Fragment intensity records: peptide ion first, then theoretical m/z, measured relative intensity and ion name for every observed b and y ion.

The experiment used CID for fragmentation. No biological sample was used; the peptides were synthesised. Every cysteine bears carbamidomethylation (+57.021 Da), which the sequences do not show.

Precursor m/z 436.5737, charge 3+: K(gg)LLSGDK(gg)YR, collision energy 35
175.119  0.18 = y1
235.160  0.02 = b3^2
278.676  0.02 = b4^2
290.664  0.56 = y3^2
307.187  0.01 = b5^2
338.182  0.94 = y2
348.177  0.30 = y4^2
356.229  0.49 = b2
364.701  0.04 = b6^2
376.688  0.41 = y5^2
420.204  0.94 = y6^2
469.313  0.56 = b3
476.746  1.00 = y7^2
485.769  0.26 = b7^2
533.288  0.10 = y8^2
556.345  0.20 = b4
567.301  0.17 = b8^2
580.320  0.31 = y3
613.367  0.12 = b5
695.347  0.12 = y4
728.394  0.21 = b6
752.369  0.18 = y5
839.401  0.20 = y6
952.485  0.01 = y7

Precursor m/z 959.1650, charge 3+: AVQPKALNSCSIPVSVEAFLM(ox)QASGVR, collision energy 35
274.187  0.01 = y2
331.209  0.15 = y3
418.241  0.18 = y4
455.261  0.02 = b9^2
489.278  0.08 = y5
512.766  0.03 = y9^2
524.319  0.04 = b5
535.277  0.01 = b10^2
578.793  0.02 = b11^2
612.806  0.02 = y11^2
617.337  0.16 = y6
635.335  0.07 = b12^2
662.340  0.01 = y12^2
683.861  0.02 = b13^2
705.856  0.03 = y13^2
708.440  0.02 = b7
733.395  0.08 = b14^2
755.390  0.03 = y14^2
764.372  0.26 = y7
776.911  0.02 = b15^2
803.917  0.28 = y15^2
822.483  0.04 = b8
826.445  0.10 = b16^2
860.459  0.06 = y16^2
877.456  0.22 = y8
890.967  0.09 = b17^2
903.975  0.05 = y17^2
909.515  0.05 = b9
926.485  0.24 = b18^2
983.990  0.02 = y18^2
1000.019  0.04 = b19^2
1024.524  0.20 = y9
1027.506  0.03 = y19^2
1056.562  0.10 = b20^2
1069.546  0.08 = b10
1084.527  0.04 = y20^2
1095.562  0.14 = y10
1130.079  0.16 = b21^2
1141.069  0.03 = y21^2
1156.578  0.05 = b11
1176.588  0.05 = y22^2
1194.109  0.06 = b22^2
1224.604  0.14 = y11
1229.627  0.49 = b23^2
1240.635  0.04 = y23^2
1269.662  0.26 = b12
1273.143  0.45 = b24^2
1289.162  0.09 = y24^2
1301.654  0.07 = b25^2
1323.673  0.08 = y12
1351.188  1.00 = b26^2
1353.191  0.07 = y25^2
1366.715  0.02 = b13
1402.725  0.02 = y26^2
1410.705  0.04 = y13
1465.783  0.04 = b14
1552.815  0.02 = b15
1606.826  0.09 = y15

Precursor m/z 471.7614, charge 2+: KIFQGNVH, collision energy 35
156.077  0.39 = y1
242.186  0.10 = b2
255.145  0.07 = y2
351.172  0.03 = y6^2
369.188  0.03 = y3
389.255  0.23 = b3
394.227  0.02 = b7^2
407.714  0.05 = y7^2
426.210  0.28 = y4
517.313  0.03 = b4
554.268  0.11 = y5
574.335  0.02 = b5
688.378  0.05 = b6
701.337  1.00 = y6
787.446  0.60 = b7
814.421  0.56 = y7

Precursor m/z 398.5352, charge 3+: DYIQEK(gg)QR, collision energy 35
175.119  0.03 = y1
273.161  0.05 = y3^2
279.098  0.20 = b2
303.178  0.08 = y2
337.683  0.06 = y4^2
392.182  0.42 = b3
401.712  0.01 = y5^2
446.214  0.02 = b6^2
458.254  1.00 = y6^2
510.243  0.02 = b7^2
520.240  0.02 = b4
539.786  0.11 = y7^2
545.315  0.04 = y3
674.358  0.02 = y4

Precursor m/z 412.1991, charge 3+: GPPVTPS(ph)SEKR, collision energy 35
155.081  0.12 = b2
175.119  0.01 = y1
252.134  0.02 = b3
303.214  0.01 = y2
343.647  0.02 = y5^2
351.203  0.02 = b4
392.173  0.05 = y6^2
442.697  0.03 = y7^2
452.250  0.01 = b5
492.232  0.35 = y8^2
530.739  0.01 = b10^2
540.758  1.00 = y9^2